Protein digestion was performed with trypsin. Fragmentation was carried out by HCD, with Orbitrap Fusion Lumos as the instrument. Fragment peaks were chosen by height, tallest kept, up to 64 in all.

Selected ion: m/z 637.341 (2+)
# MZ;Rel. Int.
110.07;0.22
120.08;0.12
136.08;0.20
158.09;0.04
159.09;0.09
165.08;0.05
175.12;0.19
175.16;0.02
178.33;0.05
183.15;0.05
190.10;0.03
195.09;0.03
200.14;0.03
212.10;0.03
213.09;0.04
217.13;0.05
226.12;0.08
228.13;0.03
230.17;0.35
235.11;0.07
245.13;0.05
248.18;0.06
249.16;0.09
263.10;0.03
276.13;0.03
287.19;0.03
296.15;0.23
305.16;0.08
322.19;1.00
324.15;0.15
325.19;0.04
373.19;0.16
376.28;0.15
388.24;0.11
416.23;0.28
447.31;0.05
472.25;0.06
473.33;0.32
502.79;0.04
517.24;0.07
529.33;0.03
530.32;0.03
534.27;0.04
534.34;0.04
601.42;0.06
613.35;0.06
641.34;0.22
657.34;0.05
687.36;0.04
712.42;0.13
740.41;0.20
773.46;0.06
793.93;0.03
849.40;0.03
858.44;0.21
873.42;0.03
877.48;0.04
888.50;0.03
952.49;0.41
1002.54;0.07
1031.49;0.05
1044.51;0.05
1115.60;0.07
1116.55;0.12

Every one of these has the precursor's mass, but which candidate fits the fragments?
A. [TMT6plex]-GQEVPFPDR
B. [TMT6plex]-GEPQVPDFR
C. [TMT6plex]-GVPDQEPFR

Candidate B.

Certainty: almost certain
Explained peaks:
mz,ion
120.08,imm F
158.09,y1-NH3
175.12,y1
200.14,int. QV-CO
213.09,int. PD
226.12,int. PQ
228.13,int. QV
230.17,whole tag
235.11,int. DF-CO
263.10,int. DF
287.19,b1
305.16,y2-NH3
322.19,y2
325.19,int. PQV
388.24,a2
416.23,b2
517.24,y4-NH3
534.27,y4
613.35,a4
641.34,b4
712.42,a5
740.41,b5
858.44,y7
952.49,b7